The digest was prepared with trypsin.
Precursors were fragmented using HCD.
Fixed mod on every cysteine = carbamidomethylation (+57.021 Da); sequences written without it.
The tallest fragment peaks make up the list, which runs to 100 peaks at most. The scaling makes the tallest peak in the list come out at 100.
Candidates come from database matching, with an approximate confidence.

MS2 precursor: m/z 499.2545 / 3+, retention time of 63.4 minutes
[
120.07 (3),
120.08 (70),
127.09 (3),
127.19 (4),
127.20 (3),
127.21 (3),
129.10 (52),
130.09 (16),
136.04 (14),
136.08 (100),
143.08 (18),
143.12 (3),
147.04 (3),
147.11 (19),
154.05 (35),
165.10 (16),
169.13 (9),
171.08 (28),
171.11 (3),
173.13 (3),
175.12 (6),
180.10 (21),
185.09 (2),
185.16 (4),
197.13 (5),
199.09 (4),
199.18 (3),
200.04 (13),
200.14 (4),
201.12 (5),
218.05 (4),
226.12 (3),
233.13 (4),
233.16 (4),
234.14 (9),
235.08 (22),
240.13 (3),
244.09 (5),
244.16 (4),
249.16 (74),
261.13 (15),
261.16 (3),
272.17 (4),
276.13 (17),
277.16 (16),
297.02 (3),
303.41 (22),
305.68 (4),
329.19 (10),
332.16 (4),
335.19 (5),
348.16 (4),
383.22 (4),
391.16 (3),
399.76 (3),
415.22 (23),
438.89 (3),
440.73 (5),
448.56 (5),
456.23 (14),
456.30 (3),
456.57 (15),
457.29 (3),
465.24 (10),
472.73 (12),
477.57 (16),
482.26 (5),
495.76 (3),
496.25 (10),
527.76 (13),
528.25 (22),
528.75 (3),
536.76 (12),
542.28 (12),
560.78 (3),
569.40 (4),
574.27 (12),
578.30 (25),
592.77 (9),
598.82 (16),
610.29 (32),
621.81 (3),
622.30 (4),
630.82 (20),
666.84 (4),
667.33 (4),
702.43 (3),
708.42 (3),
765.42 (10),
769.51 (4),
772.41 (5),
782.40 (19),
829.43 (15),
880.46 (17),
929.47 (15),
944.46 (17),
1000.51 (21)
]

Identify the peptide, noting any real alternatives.
YLFQDGPAM(ox)KGPR
Confidence: 90%
Lower-ranked matches: none in contention

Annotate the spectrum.
  136.08 Imm-Y
  249.16 a2
  120.08 Imm-F
  610.29 y11(2+)
  578.30 y11-CH4SO(2+)
  415.22 y8(2+)
  528.25 y10-NH3(2+)
  944.46 y9
  880.46 y9-CH4SO
  277.16 b2
  165.10 y3(2+)
  829.43 y8
  527.76 y10-H2O(2+)
  536.76 y10(2+)
  472.73 y9(2+)
  329.19 y3
  175.12 y1
  440.73 y9-CH4SO(2+)
  772.41 y7
  272.17 y2
  383.22 y8-CH4SO(2+)
  667.33 y12(2+) 13C
  666.84 y12(2+)
  708.42 y7-CH4SO
  391.16 int. FQD
  457.29 y4
  226.12 int. GPA

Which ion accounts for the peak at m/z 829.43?
m/z: 829.43 | Ion: y8 | Description: the last 8 residues (GPAMKGPR), charge 1+

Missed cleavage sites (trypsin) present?
1, on the C-terminal side of K10.